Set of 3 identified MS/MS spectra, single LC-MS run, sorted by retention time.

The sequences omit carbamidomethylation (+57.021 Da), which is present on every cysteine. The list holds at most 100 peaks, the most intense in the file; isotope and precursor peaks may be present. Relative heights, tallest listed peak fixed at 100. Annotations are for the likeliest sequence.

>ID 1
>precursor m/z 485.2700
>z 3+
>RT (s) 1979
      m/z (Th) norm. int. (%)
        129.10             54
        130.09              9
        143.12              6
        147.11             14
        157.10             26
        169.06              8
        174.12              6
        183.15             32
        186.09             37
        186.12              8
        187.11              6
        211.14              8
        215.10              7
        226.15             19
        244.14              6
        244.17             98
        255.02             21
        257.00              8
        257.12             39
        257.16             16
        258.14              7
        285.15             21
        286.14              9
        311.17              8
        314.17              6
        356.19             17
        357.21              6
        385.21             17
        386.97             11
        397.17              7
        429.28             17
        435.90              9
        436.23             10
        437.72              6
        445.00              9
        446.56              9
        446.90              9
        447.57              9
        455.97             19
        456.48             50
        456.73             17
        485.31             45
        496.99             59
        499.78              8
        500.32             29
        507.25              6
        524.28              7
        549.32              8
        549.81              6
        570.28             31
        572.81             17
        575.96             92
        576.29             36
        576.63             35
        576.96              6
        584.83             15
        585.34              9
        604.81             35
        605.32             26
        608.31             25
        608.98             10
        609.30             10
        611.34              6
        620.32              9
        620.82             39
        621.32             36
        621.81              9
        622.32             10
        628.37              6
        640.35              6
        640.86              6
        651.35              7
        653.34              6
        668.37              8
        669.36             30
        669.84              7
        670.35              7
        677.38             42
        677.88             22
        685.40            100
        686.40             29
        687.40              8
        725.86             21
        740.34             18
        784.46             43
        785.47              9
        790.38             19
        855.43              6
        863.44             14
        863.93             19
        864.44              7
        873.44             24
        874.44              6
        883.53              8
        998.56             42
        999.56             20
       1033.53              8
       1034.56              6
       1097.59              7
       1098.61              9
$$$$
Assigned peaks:
147.11  y1
244.17  y2
429.28  y4
500.32  y5
628.37  y6
685.40  y7
784.46  y8
883.53  y9
998.56  y10
499.78  y10^2
549.32  y11^2
584.83  y12^2
677.38  y14^2
157.10  b2
285.15  b3
356.19  b4
570.28  b6
669.36  b7
130.09  y1-NH3
226.15  y2-H2O
611.34  y6-NH3
668.37  y7-NH3
640.35  y13-NH3^2
651.35  b7-H2O
129.10  a2
257.16  a3
186.09  internal GQ
186.12  internal GK
187.11  internal VD-CO
215.10  internal VD
257.12  internal GQA
286.14  internal AVD
385.21  internal AVDV
585.34  y12^2 13C
640.86  y13-NH3^2 13C
677.88  y14^2 13C
686.40  y7 13C
687.40  y7 13C2
785.47  y8 13C
999.56  y10 13C
Match: VGQAVDVVGQAGKPK via the M+1 peak
How sure: highly likely
Runners-up: none
Modified residues: none | Calculated mass: 1451.8096 Da | Species: Homo sapiens

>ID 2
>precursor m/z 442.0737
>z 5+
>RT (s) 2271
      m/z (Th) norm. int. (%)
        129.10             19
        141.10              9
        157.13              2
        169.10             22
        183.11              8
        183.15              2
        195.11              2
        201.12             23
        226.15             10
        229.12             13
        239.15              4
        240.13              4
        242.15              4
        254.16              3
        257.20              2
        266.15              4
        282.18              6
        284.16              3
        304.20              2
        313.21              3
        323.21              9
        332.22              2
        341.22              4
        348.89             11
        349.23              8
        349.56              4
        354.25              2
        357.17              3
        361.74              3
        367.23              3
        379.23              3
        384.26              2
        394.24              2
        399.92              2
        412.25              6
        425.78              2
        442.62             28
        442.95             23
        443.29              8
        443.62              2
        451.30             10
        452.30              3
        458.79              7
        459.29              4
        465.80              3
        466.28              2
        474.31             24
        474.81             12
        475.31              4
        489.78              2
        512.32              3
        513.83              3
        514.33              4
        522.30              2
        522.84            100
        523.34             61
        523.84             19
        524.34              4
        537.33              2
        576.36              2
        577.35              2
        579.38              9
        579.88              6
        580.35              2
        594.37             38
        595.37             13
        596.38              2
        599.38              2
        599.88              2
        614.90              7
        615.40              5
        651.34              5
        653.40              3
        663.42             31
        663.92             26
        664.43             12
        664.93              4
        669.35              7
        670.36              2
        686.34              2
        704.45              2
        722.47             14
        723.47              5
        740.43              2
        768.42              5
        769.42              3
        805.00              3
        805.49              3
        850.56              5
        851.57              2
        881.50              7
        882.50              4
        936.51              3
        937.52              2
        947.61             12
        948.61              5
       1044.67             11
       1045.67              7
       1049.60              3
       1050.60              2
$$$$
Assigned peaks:
341.22  y3
594.37  y5
722.47  y6
361.74  y6^2
850.56  y7
425.78  y7^2
947.61  y8
474.31  y8^2
1044.67  y9
522.84  y9^2
348.89  y9^3
579.38  y10^2
614.90  y11^2
663.42  y12^2
805.00  y15^2
229.12  b2
881.50  b8
489.78  b9^2
1049.60  b10
129.10  y1-H2O
226.15  y2-H2O
323.21  y3-H2O
465.80  y8-NH3^2
514.33  y9-NH3^2
580.35  b5-H2O
201.12  a2
141.10  internal PA-CO
169.10  internal PA
195.11  internal PP
242.15  internal LQ
254.16  internal PR
257.20  internal KK
266.15  internal PSV-H2O
282.18  internal PAI
284.16  internal PSV
354.25  internal PKK
357.17  internal DLQ
379.23  internal PAIP
412.25  internal KPSV
451.30  internal PPKK
704.45  internal PPKKPR
349.23  y9^3 13C
349.56  y9^3 13C2
452.30  internal PPKK 13C
474.81  y8^2 13C
475.31  y8^2 13C2
523.34  y9^2 13C
523.84  y9^2 13C2
524.34  y9^2 13C3
579.88  y10^2 13C
595.37  y5 13C
596.38  y5 13C2
615.40  y11^2 13C
663.92  y12^2 13C
664.43  y12^2 13C2
664.93  y12^2 13C3
723.47  y6 13C
805.49  y15^2 13C
851.57  y7 13C
882.50  b8 13C
948.61  y8 13C
1045.67  y9 13C
1050.60  b10 13C
Match: LDLQKPSVPAIPPKKPRPPK
How sure: almost certain
Runners-up: none
Modified residues: none | Calculated mass: 2205.3361 Da | Species: Homo sapiens

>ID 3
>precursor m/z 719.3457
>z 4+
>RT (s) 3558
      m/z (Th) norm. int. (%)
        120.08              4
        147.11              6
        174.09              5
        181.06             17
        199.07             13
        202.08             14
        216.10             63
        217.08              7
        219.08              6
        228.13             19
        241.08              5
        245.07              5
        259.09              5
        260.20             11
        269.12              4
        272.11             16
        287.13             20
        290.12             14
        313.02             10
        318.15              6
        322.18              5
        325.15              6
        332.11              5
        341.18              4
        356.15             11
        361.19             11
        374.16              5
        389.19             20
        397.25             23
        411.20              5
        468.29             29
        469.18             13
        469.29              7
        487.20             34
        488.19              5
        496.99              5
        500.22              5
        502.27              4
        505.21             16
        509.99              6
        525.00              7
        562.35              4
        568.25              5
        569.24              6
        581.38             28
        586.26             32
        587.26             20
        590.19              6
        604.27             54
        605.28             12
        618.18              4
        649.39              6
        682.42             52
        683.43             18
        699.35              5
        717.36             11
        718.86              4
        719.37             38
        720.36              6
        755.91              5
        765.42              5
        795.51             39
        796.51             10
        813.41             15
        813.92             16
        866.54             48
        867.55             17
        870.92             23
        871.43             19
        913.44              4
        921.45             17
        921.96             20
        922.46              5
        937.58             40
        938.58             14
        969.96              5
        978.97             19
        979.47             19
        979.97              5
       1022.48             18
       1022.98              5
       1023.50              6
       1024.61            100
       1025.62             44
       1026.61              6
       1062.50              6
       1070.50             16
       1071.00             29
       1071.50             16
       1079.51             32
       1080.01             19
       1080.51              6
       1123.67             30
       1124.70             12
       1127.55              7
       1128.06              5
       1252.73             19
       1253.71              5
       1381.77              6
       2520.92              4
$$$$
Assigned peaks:
147.11  y1
260.20  y2
397.25  y3
468.29  y4
581.38  y5
682.42  y6
795.51  y7
866.54  y8
937.58  y9
1024.61  y10
1123.67  y11
562.35  y11^2
1252.73  y12
1381.77  y13
755.91  y14^2
813.41  y15^2
870.92  y16^2
921.45  y17^2
978.97  y18^2
1022.48  y19^2
1079.51  y20^2
216.10  b2
287.13  b3
374.16  b4
505.21  b5
604.27  b6
717.36  b7
969.96  y18-H2O^2
1070.50  y20-H2O^2
1071.00  y20-NH3^2
1127.55  y21-NH3^2
199.07  b2-NH3
269.12  b3-H2O
356.15  b4-H2O
487.20  b5-H2O
586.26  b6-H2O
587.26  b6-NH3
699.35  b7-H2O
174.09  internal NS-CO
202.08  internal NS
217.08  internal DT
219.08  internal SM
228.13  internal IN
241.08  internal EE-H2O
245.07  internal DE
259.09  internal EE
272.11  internal ASM-H2O
290.12  internal ASM
318.15  internal SMV
322.18  internal LAH
332.11  internal DTD
389.19  internal ASMV
469.29  y4 13C
605.28  b6 13C
683.43  y6 13C
796.51  y7 13C
813.92  y15^2 13C
867.55  y8 13C
921.96  y17^2 13C
922.46  y17^2 13C2
938.58  y9 13C
979.47  y18^2 13C
979.97  y18^2 13C2
1022.98  y19^2 13C
1025.62  y10 13C
1026.61  y10 13C2
1071.50  y20-NH3^2 13C
1080.01  y20^2 13C
1080.51  y20^2 13C2
Match: SQASMVINSDTDDEEEVSAALTLAHLK
How sure: almost certain
Runners-up: none
Modified residues: none | Calculated mass: 2873.3600 Da | Species: Homo sapiens

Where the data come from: This one is from Homo sapiens. The sample was digested using trypsin. The spectra were recorded with HCD fragmentation.